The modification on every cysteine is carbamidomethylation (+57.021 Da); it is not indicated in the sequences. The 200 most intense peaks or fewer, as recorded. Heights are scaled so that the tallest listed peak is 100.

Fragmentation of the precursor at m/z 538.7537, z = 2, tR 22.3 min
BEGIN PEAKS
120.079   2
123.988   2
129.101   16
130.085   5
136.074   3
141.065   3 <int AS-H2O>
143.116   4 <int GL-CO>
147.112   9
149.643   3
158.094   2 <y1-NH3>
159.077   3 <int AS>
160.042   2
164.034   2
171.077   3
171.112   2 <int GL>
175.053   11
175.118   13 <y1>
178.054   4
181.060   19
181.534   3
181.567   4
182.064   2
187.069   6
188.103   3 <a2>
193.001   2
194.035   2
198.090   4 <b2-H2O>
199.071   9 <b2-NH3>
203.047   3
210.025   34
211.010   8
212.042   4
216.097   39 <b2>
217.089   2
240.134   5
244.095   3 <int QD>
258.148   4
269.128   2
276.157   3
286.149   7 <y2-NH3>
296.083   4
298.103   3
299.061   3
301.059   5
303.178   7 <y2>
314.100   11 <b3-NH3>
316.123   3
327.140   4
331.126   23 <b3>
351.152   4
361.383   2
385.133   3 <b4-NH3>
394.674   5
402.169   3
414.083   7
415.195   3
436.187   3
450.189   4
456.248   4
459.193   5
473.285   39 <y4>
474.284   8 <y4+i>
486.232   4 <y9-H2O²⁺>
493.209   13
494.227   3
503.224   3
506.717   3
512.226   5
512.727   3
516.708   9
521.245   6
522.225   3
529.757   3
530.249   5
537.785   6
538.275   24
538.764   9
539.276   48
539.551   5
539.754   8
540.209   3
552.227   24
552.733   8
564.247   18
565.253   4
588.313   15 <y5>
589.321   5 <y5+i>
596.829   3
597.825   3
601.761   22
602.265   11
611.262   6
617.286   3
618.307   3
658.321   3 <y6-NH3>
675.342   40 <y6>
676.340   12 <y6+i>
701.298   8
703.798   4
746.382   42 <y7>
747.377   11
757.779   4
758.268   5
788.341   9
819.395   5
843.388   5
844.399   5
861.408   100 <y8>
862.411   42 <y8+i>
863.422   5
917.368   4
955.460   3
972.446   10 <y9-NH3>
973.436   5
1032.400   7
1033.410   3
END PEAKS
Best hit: SQDASDGLQR, high, 99%
Chemical formula: C41H69N15O19; Calculated monoisotopic mass: 1075.4894 Da; Bond coverage: 7 of 9; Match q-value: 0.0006; Taxon: Homo sapiens; Observed mass: 1075.493 Da; Peptide ends: one end was not made by the enzyme

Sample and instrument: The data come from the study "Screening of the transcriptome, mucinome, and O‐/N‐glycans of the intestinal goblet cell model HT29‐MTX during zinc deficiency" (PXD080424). Source organism: Homo sapiens. Proteolytic enzyme: trypsin. These are HCD spectra acquired on Orbitrap Eclipse.